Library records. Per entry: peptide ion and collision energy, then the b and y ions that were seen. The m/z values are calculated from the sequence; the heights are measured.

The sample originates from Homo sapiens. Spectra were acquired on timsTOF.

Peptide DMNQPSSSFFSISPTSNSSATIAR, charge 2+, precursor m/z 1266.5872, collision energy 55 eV
1428.610/824 [b13+]
1304.680/866 [y13+]
1191.596/335 [y12+]
1141.462/650 [b10+]
1104.564/210 [y11+]
906.464/189 [y9+]
760.293/168 [b7+]
705.389/293 [y7+]
489.176/999 [b4+]
359.240/447 [y3+]

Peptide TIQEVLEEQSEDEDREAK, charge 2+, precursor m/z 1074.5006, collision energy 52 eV
1577.693/483 [y13+]
1464.609/573 [y12+]
1335.566/651 [y11+]
1206.523/685 [y10+]
1078.465/696 [y9+]
991.433/999 [y8+]
942.478/528 [b8+]
862.390/775 [y7+]
747.363/707 [y6+]
684.393/808 [b6+]
571.309/146 [b5+]
472.240/763 [b4+]

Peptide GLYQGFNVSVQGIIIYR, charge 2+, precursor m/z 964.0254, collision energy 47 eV
1408.795/176 [y12+]
1261.726/216 [y11+]
1193.595/424 [b11+]
1147.683/368 [y10+]
1048.615/999 [y9+]
966.468/695 [b9+]
961.583/663 [y8+]
879.436/424 [b8+]
862.515/72 [y7+]
780.367/488 [b7+]
734.456/480 [y6+]
677.434/144 [y5+]
666.325/408 [b6+]
564.350/392 [y4+]
462.235/424 [b4+]
451.266/671 [y3+]
338.182/591 [y2+]

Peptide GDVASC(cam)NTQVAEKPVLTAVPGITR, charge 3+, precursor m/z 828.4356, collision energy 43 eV
1550.927/77 [y15+]
1451.858/452 [y14+]
1123.683/188 [y11+]
1106.591/350 [y21++]
1071.073/632 [y20++]
1032.442/154 [b10+]
1027.557/606 [y19++]
1026.631/222 [y10+]
927.562/546 [y9+]
921.457/683 [b18++]
890.520/461 [y17++]
839.996/376 [y16++]
814.478/461 [y8+]
775.967/999 [y15++]
726.433/538 [y14++]
713.430/350 [y7+]
642.393/632 [y6+]
626.393/546 [y12++]
590.224/111 [b6+]
562.345/871 [y11++]
543.325/640 [y5+]
430.193/546 [b5+]
343.161/640 [b4+]
272.166/785 [y5++]
272.124/802 [b3+]

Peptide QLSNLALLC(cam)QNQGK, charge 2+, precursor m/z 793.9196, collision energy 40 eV
1255.646/523 [b11+]
1144.614/489 [y10+]
1031.530/612 [y9+]
960.493/190 [y8+]
853.514/360 [b8+]
847.409/999 [y7+]
740.430/61 [b7+]
734.325/734 [y6+]
627.346/306 [b6+]
574.294/550 [y5+]
556.309/632 [b5+]
446.236/306 [y4+]
443.225/299 [b4+]
204.134/482 [y2+]

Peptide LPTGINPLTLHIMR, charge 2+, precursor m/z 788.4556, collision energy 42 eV
1270.752/333 [b12+]
1264.719/999 [y11+]
1157.668/298 [b11+]
1094.614/248 [y9+]
980.571/652 [y8+]
883.518/276 [y7+]
806.477/361 [b8+]
770.434/411 [y6+]
693.393/531 [b7+]
669.386/298 [y5+]
596.340/737 [b6+]
556.302/432 [y4+]
482.297/468 [b5+]
419.243/446 [y3+]
369.213/425 [b4+]
312.192/269 [b3+]
211.144/298 [b2+]

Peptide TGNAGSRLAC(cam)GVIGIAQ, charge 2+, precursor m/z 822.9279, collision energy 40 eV
1427.742/564 [b15+]
1314.658/204 [b14+]
1257.637/583 [b13+]
1144.553/333 [b12+]
1045.484/694 [b11+]
988.463/314 [b10+]
828.432/472 [b9+]
757.395/999 [b8+]
657.393/444 [y7+]
644.311/860 [b7+]
501.303/777 [y5+]
388.219/342 [y4+]
344.156/416 [b4+]
331.198/278 [y3+]